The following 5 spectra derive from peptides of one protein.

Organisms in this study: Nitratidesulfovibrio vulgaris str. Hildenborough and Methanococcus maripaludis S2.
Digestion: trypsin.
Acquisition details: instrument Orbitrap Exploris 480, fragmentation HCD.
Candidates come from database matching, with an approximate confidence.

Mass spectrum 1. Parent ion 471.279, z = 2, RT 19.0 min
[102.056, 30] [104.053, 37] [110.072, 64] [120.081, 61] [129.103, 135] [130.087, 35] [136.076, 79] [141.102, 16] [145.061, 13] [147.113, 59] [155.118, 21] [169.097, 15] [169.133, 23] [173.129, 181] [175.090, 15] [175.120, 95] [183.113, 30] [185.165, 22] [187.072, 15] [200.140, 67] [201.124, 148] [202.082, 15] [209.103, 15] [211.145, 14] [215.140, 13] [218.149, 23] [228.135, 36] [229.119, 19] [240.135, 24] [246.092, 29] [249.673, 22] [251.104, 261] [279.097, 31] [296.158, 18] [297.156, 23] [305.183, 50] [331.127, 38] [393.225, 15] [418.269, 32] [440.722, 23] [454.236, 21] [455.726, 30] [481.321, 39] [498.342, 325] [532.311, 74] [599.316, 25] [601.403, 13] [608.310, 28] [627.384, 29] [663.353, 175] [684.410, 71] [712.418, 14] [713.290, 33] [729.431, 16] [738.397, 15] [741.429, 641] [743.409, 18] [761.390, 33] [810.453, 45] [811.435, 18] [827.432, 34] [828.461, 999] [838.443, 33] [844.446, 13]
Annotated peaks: 175.120: y1+ | 498.342: y4+ | 249.673: y4++ | 627.384: y5+ | 684.410: y6+ | 741.429: y7+ | 828.461: y8+ | 201.124: b2+ | 481.321: y4-NH3+ | 810.453: y8-H2O+ | 811.435: y8-NH3+ | 183.113: b2-H2O+ | 240.135: b3-H2O+ | 297.156: b4-H2O+ | 173.129: a2+ | 145.061: int(SG) | 187.072: int(GE) | 202.082: int(SGG) | 211.145: int(PL) | 331.127: int(SGGE) | 102.056: immonium E
Candidate peptides:
- ISGGEPLLR: 99%

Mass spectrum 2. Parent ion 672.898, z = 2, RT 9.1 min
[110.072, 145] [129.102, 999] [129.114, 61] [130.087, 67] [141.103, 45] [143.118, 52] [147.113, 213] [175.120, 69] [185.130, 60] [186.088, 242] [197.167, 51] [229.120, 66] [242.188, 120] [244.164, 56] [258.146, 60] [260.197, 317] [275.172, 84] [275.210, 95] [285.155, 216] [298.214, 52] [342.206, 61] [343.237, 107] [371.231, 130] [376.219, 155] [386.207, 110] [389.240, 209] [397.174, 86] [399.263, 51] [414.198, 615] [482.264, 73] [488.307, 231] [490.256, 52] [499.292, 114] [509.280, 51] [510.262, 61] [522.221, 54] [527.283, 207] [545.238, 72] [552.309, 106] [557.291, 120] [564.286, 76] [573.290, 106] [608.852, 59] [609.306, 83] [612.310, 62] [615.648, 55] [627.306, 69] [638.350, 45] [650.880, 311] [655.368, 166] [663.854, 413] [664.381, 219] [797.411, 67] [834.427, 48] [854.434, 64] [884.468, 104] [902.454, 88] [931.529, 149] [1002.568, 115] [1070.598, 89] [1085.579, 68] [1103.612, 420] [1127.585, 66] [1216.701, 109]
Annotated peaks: 147.113: y1+ | 275.210: y2+ | 931.529: y9+ | 1002.568: y10+ | 1103.612: y11+ | 552.309: y11++ | 1216.701: y12+ | 608.852: y12++ | 242.188: b2+ | 343.237: b3+ | 1070.598: b11+ | 129.102: y1-H2O+ | 130.087: y1-NH3+ | 527.283: b11-NH3++ | 664.381: prec-NH3++ | 186.088: int(AGG)
Candidate peptides:
- KITAGGNIESVKK: 99%

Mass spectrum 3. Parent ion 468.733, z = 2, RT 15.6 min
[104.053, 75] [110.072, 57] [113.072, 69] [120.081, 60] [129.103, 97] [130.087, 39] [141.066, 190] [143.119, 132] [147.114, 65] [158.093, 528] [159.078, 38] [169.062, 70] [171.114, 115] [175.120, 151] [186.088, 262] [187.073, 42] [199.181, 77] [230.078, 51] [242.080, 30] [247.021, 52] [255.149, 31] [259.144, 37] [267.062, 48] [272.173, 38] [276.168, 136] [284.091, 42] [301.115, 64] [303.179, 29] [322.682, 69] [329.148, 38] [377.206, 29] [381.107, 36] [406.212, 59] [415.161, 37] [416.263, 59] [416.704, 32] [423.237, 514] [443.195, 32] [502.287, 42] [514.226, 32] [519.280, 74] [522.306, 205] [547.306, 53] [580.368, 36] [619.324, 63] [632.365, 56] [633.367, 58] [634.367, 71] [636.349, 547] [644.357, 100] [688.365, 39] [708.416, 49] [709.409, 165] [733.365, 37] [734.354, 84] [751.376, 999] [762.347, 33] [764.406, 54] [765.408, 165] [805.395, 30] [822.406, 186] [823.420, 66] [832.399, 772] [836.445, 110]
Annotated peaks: 175.120: y1+ | 276.168: y2+ | 423.237: y3+ | 522.306: y4+ | 636.349: y5+ | 751.376: y6+ | 822.406: y7+ | 186.088: b2+ | 301.115: b3+ | 415.161: b4+ | 514.226: b5+ | 762.347: b7+ | 259.144: y2-NH3+ | 406.212: y3-NH3+ | 619.324: y5-NH3+ | 733.365: y6-H2O+ | 734.354: y6-NH3+ | 805.395: y7-NH3+ | 169.062: b2-NH3+ | 284.091: b3-NH3+ | 158.093: a2+ | 159.078: int(AD-CO) | 187.073: int(AD) | 230.078: int(DN) | 329.148: int(DNV) | 120.081: immonium F
Candidate peptides:
- NADNVFTR: 99%

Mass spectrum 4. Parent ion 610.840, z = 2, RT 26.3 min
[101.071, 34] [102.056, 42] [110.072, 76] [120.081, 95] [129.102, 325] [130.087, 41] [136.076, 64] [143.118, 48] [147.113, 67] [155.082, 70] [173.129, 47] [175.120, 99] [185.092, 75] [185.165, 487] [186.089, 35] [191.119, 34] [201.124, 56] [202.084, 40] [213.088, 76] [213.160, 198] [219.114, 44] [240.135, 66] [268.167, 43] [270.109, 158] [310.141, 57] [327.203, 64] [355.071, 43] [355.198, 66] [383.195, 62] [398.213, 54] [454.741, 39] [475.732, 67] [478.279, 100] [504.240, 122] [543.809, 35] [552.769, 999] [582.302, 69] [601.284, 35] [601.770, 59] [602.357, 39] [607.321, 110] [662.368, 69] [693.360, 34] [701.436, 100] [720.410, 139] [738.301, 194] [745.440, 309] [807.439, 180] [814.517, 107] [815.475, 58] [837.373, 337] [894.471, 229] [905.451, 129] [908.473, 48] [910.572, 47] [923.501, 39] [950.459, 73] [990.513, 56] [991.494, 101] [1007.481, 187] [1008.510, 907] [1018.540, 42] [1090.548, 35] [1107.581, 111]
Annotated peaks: 175.120: y1+ | 478.279: y4+ | 607.321: y5+ | 720.410: y6+ | 807.439: y7+ | 894.471: y8+ | 1008.510: y9+ | 1107.581: y10+ | 213.160: b2+ | 327.203: b3+ | 990.513: y9-H2O+ | 991.494: y9-NH3+ | 1090.548: y10-NH3+ | 185.165: a2+ | 102.056: immonium E | 120.081: immonium F
Candidate peptides:
- IVNSSLEFGVR: 99%

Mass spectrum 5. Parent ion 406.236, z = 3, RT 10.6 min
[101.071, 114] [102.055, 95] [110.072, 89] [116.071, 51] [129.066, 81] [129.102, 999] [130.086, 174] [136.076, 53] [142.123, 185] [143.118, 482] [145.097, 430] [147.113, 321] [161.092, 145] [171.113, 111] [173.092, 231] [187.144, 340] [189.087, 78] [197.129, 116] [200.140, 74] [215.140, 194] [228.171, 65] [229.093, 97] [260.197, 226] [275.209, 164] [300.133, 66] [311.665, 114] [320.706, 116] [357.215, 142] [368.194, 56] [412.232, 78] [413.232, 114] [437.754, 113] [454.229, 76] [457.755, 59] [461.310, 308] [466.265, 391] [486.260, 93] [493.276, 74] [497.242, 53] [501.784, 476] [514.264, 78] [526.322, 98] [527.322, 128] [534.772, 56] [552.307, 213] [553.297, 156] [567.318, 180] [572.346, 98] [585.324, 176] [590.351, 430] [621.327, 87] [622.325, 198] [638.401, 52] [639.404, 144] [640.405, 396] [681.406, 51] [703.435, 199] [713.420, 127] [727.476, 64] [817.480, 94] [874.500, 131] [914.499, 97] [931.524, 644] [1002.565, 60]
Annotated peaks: 147.113: y1+ | 275.209: y2+ | 461.310: y4+ | 590.351: y5+ | 703.435: y6+ | 817.480: y7+ | 874.500: y8+ | 437.754: y8++ | 931.524: y9+ | 466.265: y9++ | 1002.565: y10+ | 501.784: y10++ | 552.307: y11++ | 215.140: b2+ | 514.264: b6+ | 129.102: y1-H2O+ | 130.086: y1-NH3+ | 572.346: y5-H2O+ | 914.499: y9-NH3+ | 457.755: y9-NH3++ | 197.129: b2-H2O+ | 187.144: a2+ | 101.071: int(AG-CO) | 129.066: int(AG) | 145.097: int(TA-CO) | 173.092: int(TA) | 228.171: int(VK) | 229.093: int(GGN) | 300.133: int(AGGN) | 102.055: immonium E
Candidate peptides:
- ITAGGNIESVKK: 99%

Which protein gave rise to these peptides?
Probable GTP 3',8-cyclase (moaA, Q6LZQ3, Methanococcus maripaludis).

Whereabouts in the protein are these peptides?
IVNSSLEFGVR (48-58), ISGGEPLLR (62-70), KITAGGNIESVKK (126-138), ITAGGNIESVKK (127-138), NADNVFTR (208-215).

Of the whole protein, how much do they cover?
Coverage by residue: 41 of 297 (14%).